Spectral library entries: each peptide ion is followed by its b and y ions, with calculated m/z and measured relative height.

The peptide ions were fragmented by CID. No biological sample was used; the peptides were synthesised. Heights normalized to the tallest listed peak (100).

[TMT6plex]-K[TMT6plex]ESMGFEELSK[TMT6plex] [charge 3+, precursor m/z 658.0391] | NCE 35
(294.218, 2%) (b1++)|(358.739, 23%) (b2++)|(376.276, 23%) (y1)|(402.255, 16%) (b3++)|(463.308, 73%) (y2)
(467.775, 17%) (b4++)|(496.286, 3%) (b5++)|(569.820, 2%) (b6++)|(576.392, 52%) (y3)|(587.428, 3%) (b1)
(698.863, 100%) (b8++)|(705.434, 41%) (y4)|(716.471, 3%) (b2)|(798.921, 12%) (b10++)|(803.503, 3%) (b3)
(834.477, 23%) (y5)|(934.543, 3%) (b4)|(981.545, 7%) (y6)|(991.565, 4%) (b5)|(1038.567, 12%) (y7)
(1138.633, 3%) (b6)|(1169.607, 3%) (y8)|(1256.639, 5%) (y9)|(1267.676, 2%) (b7)|(1385.682, 1%) (y10)
(1396.718, 2%) (b8)|(1509.802, 1%) (b9)

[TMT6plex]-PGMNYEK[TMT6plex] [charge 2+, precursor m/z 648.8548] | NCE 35
(327.223, 3%) (b1)|(376.276, 100%) (y1)|(384.244, 19%) (b2)|(457.236, 5%) (y5++)|(505.318, 33%) (y2)
(515.285, 41%) (b3)|(629.328, 58%) (b4)|(668.382, 37%) (y3)|(782.425, 55%) (y4)|(792.391, 22%) (b5)
(913.465, 21%) (y5)|(921.434, 51%) (b6)|(970.487, 24%) (y6)

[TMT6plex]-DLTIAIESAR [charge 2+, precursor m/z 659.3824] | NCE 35
(246.156, 2%) (y2)|(333.188, 51%) (y3)|(345.197, 65%) (b1)|(430.745, 14%) (y8++)|(458.281, 27%) (b2)
(462.231, 10%) (y4)|(487.287, 1%) (y9++)|(559.329, 37%) (b3)|(575.315, 15%) (y5)|(646.352, 39%) (y6)
(672.413, 41%) (b4)|(743.450, 100%) (b5)|(759.436, 27%) (y7)|(856.534, 55%) (b6)|(860.484, 45%) (y8)
(973.568, 53%) (y9)|(985.577, 72%) (b7)|(1072.609, 15%) (b8)|(1143.646, 7%) (b9)

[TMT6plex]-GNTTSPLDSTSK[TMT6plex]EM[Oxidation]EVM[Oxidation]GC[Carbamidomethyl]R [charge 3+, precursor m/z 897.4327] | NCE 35
(690.362, 12%) (b5)|(824.451, 25%) (b12++)|(838.386, 38%) (y12++)|(1015.526, 100%) (b8)|(1027.012, 12%) (b15++)
(1076.546, 12%) (b16++)|(1203.605, 25%) (b10)

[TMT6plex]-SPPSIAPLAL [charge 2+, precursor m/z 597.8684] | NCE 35
(317.202, 5%) (b1)|(413.276, 69%) (y4)|(414.255, 15%) (b2)|(484.313, 21%) (y5)|(711.424, 18%) (b5)
(781.482, 8%) (y8)|(782.461, 100%) (b6)|(878.535, 5%) (y9)|(992.598, 3%) (b8)

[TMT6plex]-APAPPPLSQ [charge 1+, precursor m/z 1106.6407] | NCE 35
(398.260, 1%) (b2)|(444.245, 5%) (y4)|(469.297, 14%) (b3)|(541.298, 17%) (y5)|(566.350, 2%) (b4)
(638.351, 100%) (y6)|(709.388, 1%) (y7)|(806.441, 16%) (y8)|(873.540, 9%) (b7)|(960.572, 20%) (b8)

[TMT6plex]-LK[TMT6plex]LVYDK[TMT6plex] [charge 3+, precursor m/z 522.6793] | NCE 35
(188.642, 2%) (y1++)|(343.254, 9%) (b1)|(350.760, 38%) (b2++)|(376.276, 61%) (y1)|(377.221, 8%) (y4++)
(407.302, 86%) (b3++)|(456.836, 100%) (b4++)|(491.303, 20%) (y2)|(538.368, 14%) (b5++)|(595.881, 67%) (b6++)
(612.392, 21%) (y6++)|(654.366, 71%) (y3)|(700.512, 1%) (b2)|(753.434, 17%) (y4)|(813.596, 2%) (b3)
(866.518, 9%) (y5)|(912.665, 3%) (b4)|(1075.728, 1%) (b5)|(1190.755, 2%) (b6)

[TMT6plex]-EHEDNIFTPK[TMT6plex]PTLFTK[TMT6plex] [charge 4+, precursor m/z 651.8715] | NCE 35
(312.700, 2%) (y3++)|(313.161, 2%) (b3++)|(359.213, 1%) (b1)|(370.674, 10%) (b4++)|(376.276, 8%) (y1)
(419.765, 5%) (y5++)|(427.696, 57%) (b5++)|(463.967, 16%) (y8+++)|(468.292, 9%) (y6++)|(477.323, 13%) (y2)
(484.238, 74%) (b6++)|(496.272, 4%) (b2)|(497.650, 13%) (y9+++)|(546.673, 9%) (y10+++)|(557.772, 68%) (b7++)
(584.367, 3%) (y11+++)|(608.296, 31%) (b8++)|(622.382, 2%) (y12+++)|(623.337, 3%) (b12+++)|(624.392, 15%) (y3)
(625.314, 8%) (b3)|(661.031, 3%) (b13+++)|(695.447, 100%) (y8++)|(703.738, 4%) (y14+++)|(710.054, 6%) (b14+++)
(737.476, 7%) (y4)|(740.341, 4%) (b4)|(743.737, 6%) (b15+++)|(745.971, 67%) (y9++)|(819.505, 69%) (y10++)
(835.451, 11%) (b10++)|(838.524, 1%) (y5)|(854.384, 6%) (b5)|(876.047, 5%) (y11++)|(933.069, 6%) (y12++)
(934.501, 3%) (b12++)|(935.576, 9%) (y6)|(967.468, 7%) (b6)|(991.043, 6%) (b13++)|(1114.537, 2%) (b7)
(1115.101, 2%) (b15++)|(1215.584, 2%) (b8)

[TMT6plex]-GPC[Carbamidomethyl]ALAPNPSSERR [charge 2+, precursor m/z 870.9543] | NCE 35
(287.192, 4%) (b1)|(331.220, 15%) (y2)|(460.263, 1%) (y3)|(544.275, 9%) (b3)|(547.295, 1%) (y4)
(599.320, 3%) (y11++)|(615.312, 15%) (b4)|(634.327, 1%) (y5)|(679.336, 3%) (y12++)|(727.862, 13%) (y13++)
(728.396, 38%) (b5)|(731.379, 13%) (y6)|(783.898, 59%) (b13++)|(799.433, 53%) (b6)|(845.422, 7%) (y7)
(942.475, 10%) (y8)|(1010.529, 29%) (b8)|(1013.512, 9%) (y9)|(1126.596, 6%) (y10)|(1194.614, 4%) (b10)
(1197.633, 4%) (y11)|(1281.646, 3%) (b11)|(1410.688, 44%) (b12)|(1454.717, 1%) (y13)|(1566.790, 100%) (b13)

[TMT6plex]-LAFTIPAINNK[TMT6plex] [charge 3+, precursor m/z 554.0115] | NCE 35
(245.663, 1%) (y2++)|(302.684, 4%) (y3++)|(343.254, 4%) (b1)|(359.226, 9%) (y4++)|(376.276, 14%) (y1)
(394.745, 2%) (y5++)|(414.291, 1%) (b2)|(443.271, 100%) (y6++)|(490.319, 34%) (y2)|(499.813, 7%) (y7++)
(561.360, 3%) (b3)|(604.362, 28%) (y3)|(659.390, 2%) (y10++)|(662.407, 7%) (b4)|(717.446, 3%) (y4)
(775.492, 63%) (b5)|(788.483, 3%) (y5)|(885.536, 5%) (y6)|(943.581, 13%) (b7)|(1056.666, 2%) (b8)

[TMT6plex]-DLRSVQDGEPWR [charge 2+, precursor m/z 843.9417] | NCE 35
(345.197, 5%) (b1)|(458.251, 21%) (y3)|(522.288, 4%) (b7++)|(587.294, 1%) (y4)|(614.382, 2%) (b3)
(615.320, 3%) (b9++)|(644.315, 63%) (y5)|(663.846, 2%) (b10++)|(671.847, 100%) (y11++)|(701.414, 2%) (b4)
(756.886, 7%) (b11++)|(759.342, 3%) (y6)|(800.483, 6%) (b5)|(887.401, 1%) (y7)|(928.541, 1%) (b6)
(986.469, 1%) (y8)|(1043.568, 52%) (b7)|(1073.501, 5%) (y9)|(1229.602, 12%) (y10)|(1342.686, 4%) (y11)
(1512.764, 2%) (b11)

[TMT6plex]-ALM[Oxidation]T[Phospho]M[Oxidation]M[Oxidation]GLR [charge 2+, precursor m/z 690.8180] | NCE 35
(288.203, 5%) (y2)|(301.207, 14%) (b1)|(345.224, 18%) (y3)|(414.291, 20%) (b2)|(484.176, 2%) (y7++)
(492.260, 18%) (y4)|(540.718, 4%) (y8++)|(561.327, 11%) (b3)|(639.295, 100%) (y5)|(742.341, 12%) (b4)
(820.309, 6%) (y6)|(889.376, 2%) (b5)|(967.345, 6%) (y7)|(1036.412, 11%) (b6)|(1080.429, 6%) (y8)
(1093.433, 5%) (b7)|(1206.517, 15%) (b8)